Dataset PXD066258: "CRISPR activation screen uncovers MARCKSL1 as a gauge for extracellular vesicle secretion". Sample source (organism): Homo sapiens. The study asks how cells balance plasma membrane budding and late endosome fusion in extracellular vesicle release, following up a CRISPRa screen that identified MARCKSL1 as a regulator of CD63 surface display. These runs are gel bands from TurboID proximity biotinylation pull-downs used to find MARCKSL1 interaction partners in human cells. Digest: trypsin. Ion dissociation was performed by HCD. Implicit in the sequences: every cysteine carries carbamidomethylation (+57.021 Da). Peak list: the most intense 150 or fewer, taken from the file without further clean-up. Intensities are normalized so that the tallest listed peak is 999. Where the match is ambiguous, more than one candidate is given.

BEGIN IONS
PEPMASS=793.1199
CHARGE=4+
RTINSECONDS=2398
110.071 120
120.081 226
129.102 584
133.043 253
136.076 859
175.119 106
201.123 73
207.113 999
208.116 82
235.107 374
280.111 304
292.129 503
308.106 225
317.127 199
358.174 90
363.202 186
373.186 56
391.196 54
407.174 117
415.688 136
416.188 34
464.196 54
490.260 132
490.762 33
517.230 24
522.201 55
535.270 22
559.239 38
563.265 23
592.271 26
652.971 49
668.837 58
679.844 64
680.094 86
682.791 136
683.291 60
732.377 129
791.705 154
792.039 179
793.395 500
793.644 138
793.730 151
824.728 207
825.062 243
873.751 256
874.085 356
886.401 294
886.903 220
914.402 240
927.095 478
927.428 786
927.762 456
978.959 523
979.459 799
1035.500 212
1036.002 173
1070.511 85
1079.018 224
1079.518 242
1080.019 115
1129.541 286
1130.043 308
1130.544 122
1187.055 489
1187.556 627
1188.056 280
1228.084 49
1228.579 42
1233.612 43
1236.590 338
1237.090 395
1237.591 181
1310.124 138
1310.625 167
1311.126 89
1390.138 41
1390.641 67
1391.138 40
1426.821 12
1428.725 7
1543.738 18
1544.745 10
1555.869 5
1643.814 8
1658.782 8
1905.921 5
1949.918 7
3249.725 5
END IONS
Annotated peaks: 175.119: y_1+ +R | 559.239: y_4+ +HCS | 358.174: y_5++ +R | 415.688: y_6++ +D | 682.791: y_11++ | 886.401: y_14++ +FFI | 978.959: y_16++ +GK | 652.971: y_16+++ | 1035.500: y_17++ +L | 1079.018: y_18++ +S | 1129.541: y_19++ +T | 1187.055: y_20++ +D | 1236.590: y_21++ +V | 824.728: y_21+++ | 1310.124: y_22++ +F | 873.751: y_22+++ | 1390.138: y_23++ +C | 927.095: y_23+++ | 235.107: b_2+ +AY | 292.129: b_3+ +G | 391.196: b_4+ +V | 407.174: y_6-NH3++ | 464.196: y_7-H2O++ | 1070.511: y_18-NH3++ | 373.186: b_4-H2O+ | 207.113: a_2+ | 363.202: a_4+ | 201.123: internal-SL | 280.111: internal-CF-CO | 308.106: internal-CF | 317.127: internal-GVC | 522.201: internal-CFVD | 110.071: immonium H | 120.081: immonium F | 133.043: immonium C(cam) | 136.076: immonium Y | 208.116: a_2+ M+1 | 416.188: y_6++ M+1 | 683.291: y_11++ M+1 | 825.062: y_21+++ M+1 | 874.085: y_22+++ M+1 | 886.903: y_14++ M+1 | 927.428: y_23+++ M+1 | 927.762: y_23+++ M+2 | 979.459: y_16++ M+1 | 1036.002: y_17++ M+1 | 1079.518: y_18++ M+1 | 1080.019: y_18++ M+2 | 1130.043: y_19++ M+1 | 1130.544: y_19++ M+2 | 1187.556: y_20++ M+1 | 1188.056: y_20++ M+2 | 1237.090: y_21++ M+1 | 1237.591: y_21++ M+2 | 1310.625: y_22++ M+1 | 1311.126: y_22++ M+2 | 1390.641: y_23++ M+1 | 1391.138: y_23++ M+2
First choice: AYGVCFVDTSLGKFFIGQFSDDRHCSR
Match confidence: firm, 99%
Modifications: only the fixed ones; Calculated monoisotopic mass: 3168.4546 Da; Intensity explained: 84%; Protein match: DNA mismatch repair protein Msh6 (MSH6, P52701); Organism: Homo sapiens; Stretches of unproven order: A1-Y2, G12-K13, F14-I16, G17-D21, H24-S26